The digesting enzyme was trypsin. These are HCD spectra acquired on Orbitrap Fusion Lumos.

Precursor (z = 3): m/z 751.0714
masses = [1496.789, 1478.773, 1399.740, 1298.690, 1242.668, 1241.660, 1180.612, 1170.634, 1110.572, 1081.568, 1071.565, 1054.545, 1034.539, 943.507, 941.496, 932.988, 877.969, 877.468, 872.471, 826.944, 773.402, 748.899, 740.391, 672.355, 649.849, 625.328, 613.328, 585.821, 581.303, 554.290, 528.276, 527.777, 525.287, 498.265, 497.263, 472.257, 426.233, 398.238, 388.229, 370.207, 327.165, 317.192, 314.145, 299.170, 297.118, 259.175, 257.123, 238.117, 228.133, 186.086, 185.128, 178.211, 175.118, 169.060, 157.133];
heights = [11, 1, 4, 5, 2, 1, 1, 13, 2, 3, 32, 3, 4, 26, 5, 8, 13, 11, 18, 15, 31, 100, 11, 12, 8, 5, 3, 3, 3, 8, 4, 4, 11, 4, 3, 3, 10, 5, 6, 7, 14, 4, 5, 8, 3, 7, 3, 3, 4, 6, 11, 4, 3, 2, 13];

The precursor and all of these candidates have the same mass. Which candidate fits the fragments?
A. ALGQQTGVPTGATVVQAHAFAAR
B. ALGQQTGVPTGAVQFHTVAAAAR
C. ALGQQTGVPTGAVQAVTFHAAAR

Chosen: C (ALGQQTGVPTGAVQAVTFHAAAR). b and y ions that find a matching peak: 18 for A, 22 for B and 25 for C.

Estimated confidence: almost certain
Annotation: 748.899 is y15 2+, 1071.565 is y10, 773.402 is y7, 943.507 is y9, 872.471 is y8, 826.944 is y17 2+, 327.165 is int(PTGA), 877.969 is y18 2+ 13C, 157.133 is a2, 1170.634 is y11, 672.355 is y6, 525.287 is y5, 1496.789 is y15, 740.391 is y15-NH3 2+, 185.128 is b2, 877.468 is y18 2+, 426.233 is int(PTGAV), 932.988 is y19-NH3 2+, 299.170 is int(LGQ), 649.849 is y13 2+, 554.290 is int(PTGAVQ), 370.207 is b4, 388.229 is y4, 186.086 is int(GQ), 941.496 is y19 2+, 398.238 is int(VQAV), 314.145 is int(GQQ), 1298.690 is y13, 317.192 is y3, 528.276 is y10-NH3 2+ 13C, 1399.740 is y14, 228.133 is int(VQ), 498.265 is b5, 527.777 is y10-NH3 2+, 175.118 is y1, 1054.545 is y10-NH3, 585.821 is y11 2+, 257.123 is int(QQ), 1081.568 is b12, 472.257 is y9 2+, 581.303 is b6-H2O, 1242.668 is y12 13C, 1241.660 is y12